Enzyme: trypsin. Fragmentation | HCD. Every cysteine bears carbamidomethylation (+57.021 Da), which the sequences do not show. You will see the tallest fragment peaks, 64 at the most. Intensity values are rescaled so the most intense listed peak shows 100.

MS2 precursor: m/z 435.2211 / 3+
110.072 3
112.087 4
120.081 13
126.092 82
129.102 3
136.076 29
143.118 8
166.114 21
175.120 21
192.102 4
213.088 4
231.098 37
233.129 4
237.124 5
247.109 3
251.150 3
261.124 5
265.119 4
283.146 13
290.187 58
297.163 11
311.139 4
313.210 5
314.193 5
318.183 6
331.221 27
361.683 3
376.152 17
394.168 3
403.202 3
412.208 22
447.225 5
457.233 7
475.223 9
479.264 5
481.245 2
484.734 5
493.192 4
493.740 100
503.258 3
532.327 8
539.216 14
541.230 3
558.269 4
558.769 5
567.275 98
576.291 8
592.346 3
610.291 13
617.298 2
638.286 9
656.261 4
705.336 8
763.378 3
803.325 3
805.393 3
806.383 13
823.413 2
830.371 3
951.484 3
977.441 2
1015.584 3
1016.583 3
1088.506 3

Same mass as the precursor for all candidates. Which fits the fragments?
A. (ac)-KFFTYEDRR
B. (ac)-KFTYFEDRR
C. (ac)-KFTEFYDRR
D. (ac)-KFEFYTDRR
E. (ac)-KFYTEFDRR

The answer is E.

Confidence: probable
Alternatives: K(ac)FYTEFDRR, outside chance
Explained peaks for the leading candidate: 493.740 y_7++ | 567.275 y_8++ | 290.187 a_2 | 231.098 internal TE | 136.076 imm(Y) | 331.221 y_2 | 412.208 y_6++ | 166.114 y_2++ | 175.120 y_1 | 806.383 y_6-NH3 | 120.081 imm(F) | 283.146 internal FY-CO | 297.163 y_4++ | 143.118 a_1 | 705.336 y_5-NH3 | 576.291 y_4-NH3 | 318.183 b_2 | 484.734 y_7-H2O++ | 237.124 internal YT-CO | 313.210 y_2-H2O | 314.193 y_2-NH3 | 558.769 y_8-H2O++ M+1 | 558.269 y_8-H2O++ | 493.192 internal TEFD | 311.139 internal FY | 213.088 internal TE-H2O | 112.087 imm(R-NH3) | 265.119 internal YT | 541.230 internal FYTE | 361.683 y_5++ | 247.109 internal YT-H2O | 403.202 y_6-H2O++ | 805.393 y_6-H2O | 481.245 b_3 | 823.413 y_6